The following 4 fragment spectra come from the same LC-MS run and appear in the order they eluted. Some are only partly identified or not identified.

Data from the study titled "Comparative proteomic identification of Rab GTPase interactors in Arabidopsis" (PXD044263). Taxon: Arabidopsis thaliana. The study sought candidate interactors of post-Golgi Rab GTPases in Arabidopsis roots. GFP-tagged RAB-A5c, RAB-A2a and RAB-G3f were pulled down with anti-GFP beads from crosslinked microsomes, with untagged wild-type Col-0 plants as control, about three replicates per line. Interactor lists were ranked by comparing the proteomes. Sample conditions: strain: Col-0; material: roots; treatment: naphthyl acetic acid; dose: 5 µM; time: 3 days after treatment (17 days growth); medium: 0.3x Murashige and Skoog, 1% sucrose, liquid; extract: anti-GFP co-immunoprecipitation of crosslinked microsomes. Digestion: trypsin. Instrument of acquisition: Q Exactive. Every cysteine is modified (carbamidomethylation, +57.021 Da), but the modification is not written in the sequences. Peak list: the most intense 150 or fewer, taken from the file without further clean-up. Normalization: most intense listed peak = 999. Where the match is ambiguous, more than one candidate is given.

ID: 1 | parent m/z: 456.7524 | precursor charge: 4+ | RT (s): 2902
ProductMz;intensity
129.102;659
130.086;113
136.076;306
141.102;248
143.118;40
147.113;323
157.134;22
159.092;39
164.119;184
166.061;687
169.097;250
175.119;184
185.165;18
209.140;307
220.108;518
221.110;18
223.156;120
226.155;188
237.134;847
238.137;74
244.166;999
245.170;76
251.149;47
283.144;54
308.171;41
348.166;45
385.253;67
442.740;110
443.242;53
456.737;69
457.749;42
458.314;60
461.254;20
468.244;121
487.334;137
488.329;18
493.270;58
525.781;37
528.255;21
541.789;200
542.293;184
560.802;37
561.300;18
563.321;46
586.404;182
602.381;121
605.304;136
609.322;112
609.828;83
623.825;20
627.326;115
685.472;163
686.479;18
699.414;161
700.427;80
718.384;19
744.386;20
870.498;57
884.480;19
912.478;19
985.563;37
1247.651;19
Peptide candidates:
#1 VHPALADHIGHLGYVPK, probability 0.90
Calculated monoisotopic mass: 1822.9842 Da | Matched intensity: 49% | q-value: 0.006
Identified fragments: y2+ (244.17); b2+ (237.13); y1-H2O+ (129.10); y1+ (147.11); a2+ (209.14); Y immonium (136.08); y2-H2O+ (226.16); internal PALADH (605.30); internal PALAD (468.24); y1-NH3+ (130.09); y11-H2O++ (609.32); y11-H2O++ M+1 (609.83); y2+ M+1 (245.17); b2+ M+1 (238.14); y5+ (563.32); internal HIG (308.17)

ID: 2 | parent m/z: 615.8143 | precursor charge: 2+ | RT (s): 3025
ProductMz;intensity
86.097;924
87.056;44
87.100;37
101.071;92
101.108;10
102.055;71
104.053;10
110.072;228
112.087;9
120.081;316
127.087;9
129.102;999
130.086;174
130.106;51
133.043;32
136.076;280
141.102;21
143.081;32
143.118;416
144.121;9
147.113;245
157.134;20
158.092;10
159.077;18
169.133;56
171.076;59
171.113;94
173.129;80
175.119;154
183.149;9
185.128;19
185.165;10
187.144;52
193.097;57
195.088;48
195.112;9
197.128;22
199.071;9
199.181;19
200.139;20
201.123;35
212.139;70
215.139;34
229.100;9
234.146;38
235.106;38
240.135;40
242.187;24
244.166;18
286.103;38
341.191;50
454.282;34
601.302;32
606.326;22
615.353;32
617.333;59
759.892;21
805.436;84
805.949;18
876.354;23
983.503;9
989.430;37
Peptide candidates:
#1 LKICDFGYSK, probability 0.60
Identified fragments: y1-H2O+ (129.10); L/I immonium (86.10); F immonium (120.08); Y immonium (136.08); y1+ (147.11); y1-NH3+ (130.09); y1-H2O+ M+1 (130.11); y2+ (234.15); L/I immonium M+1 (87.10); y8+ (989.43); C(cam) immonium (133.04); y5+ (601.30); b2+ (242.19); y7+ (876.35); K immonium (101.11)

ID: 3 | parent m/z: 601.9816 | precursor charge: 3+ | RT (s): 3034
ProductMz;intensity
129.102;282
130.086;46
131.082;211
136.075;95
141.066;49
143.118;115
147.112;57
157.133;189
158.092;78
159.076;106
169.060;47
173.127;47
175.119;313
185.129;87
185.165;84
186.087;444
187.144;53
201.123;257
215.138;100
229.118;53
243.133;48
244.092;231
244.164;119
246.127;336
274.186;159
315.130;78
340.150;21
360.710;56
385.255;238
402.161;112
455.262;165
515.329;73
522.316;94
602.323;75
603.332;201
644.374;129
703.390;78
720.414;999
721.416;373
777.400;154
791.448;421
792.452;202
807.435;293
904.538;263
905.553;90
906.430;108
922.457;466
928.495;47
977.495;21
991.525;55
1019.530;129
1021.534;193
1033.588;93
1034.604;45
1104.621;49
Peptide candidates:
#1 SAQDIANAELAPTHPIR, probability 0.99
Calculated monoisotopic mass: 1802.9275 Da | Matched intensity: 43% | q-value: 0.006
Identified fragments: y6+ (720.41); y7+ (791.45); y6+ M+1 (721.42); y1+ (175.12); y8+ (904.54); y3+ (385.26); a2+ (131.08); y7+ M+1 (792.45); b4+ (402.16); b2+ (159.08); y4+ (522.32); y9+ (1033.59); y1-NH3+ (158.09); y6-NH3+ (703.39); internal AQD (315.13); y6++ (360.71); y10+ (1104.62); b2-H2O+ (141.07)

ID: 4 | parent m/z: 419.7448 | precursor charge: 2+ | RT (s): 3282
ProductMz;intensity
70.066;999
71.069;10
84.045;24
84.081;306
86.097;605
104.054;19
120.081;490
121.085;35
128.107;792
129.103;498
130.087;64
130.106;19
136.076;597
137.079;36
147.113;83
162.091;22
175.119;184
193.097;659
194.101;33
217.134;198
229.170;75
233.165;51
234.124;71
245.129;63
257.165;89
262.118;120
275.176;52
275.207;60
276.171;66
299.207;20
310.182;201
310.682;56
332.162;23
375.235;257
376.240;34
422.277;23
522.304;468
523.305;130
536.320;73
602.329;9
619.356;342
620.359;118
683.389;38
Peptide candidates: none found